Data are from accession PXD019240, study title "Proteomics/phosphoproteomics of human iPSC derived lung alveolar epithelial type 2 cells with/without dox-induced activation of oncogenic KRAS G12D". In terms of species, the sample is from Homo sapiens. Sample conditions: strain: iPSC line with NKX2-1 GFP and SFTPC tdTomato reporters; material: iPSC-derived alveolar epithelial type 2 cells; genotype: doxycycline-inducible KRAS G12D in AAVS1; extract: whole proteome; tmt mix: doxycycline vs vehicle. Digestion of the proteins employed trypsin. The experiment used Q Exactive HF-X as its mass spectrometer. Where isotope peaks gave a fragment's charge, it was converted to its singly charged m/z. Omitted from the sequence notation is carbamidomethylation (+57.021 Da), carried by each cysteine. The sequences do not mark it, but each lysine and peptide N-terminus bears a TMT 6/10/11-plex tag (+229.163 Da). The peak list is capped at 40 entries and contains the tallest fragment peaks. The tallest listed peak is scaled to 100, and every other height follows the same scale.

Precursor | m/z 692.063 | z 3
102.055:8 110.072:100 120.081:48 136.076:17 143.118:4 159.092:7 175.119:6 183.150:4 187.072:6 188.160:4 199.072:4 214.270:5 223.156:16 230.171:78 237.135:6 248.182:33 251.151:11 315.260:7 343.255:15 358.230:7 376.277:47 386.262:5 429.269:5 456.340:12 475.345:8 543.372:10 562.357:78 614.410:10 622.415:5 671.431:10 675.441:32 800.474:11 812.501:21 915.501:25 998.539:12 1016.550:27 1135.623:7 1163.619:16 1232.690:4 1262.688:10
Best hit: LLSAGEDTFVHIWK (near certain)
Modifications: only the fixed ones; Molecular formula: C92[13C]8H154N20[15N]2O25; Backbone bonds with an ion: 13 of 13; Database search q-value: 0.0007; Source protein: WD repeat-containing protein 54 (WDR54, Q9H977); Position in protein: 267-280; Organism: Homo sapiens; Neutral mass: 2073.167 Da; Residues the ladder does not order: none
Assigned peaks:
imm. E: 102.06
imm. H: 110.07
imm. F: 120.08
imm. W: 159.09
GE internal: 187.07
HI-CO internal: 223.16
intact tag: 230.17
VH internal: 237.14
HI internal: 251.15
a1: 315.26
b1: 343.26
y1: 376.28
b2: 456.34
b3: 543.37
y2: 562.36
b4: 614.41
b5: 671.43
y3: 675.44
b6: 800.47
y4: 812.50
b7: 915.50
b8-H2O: 998.54
b8: 1016.55
a9: 1135.62
b9: 1163.62
b10: 1262.69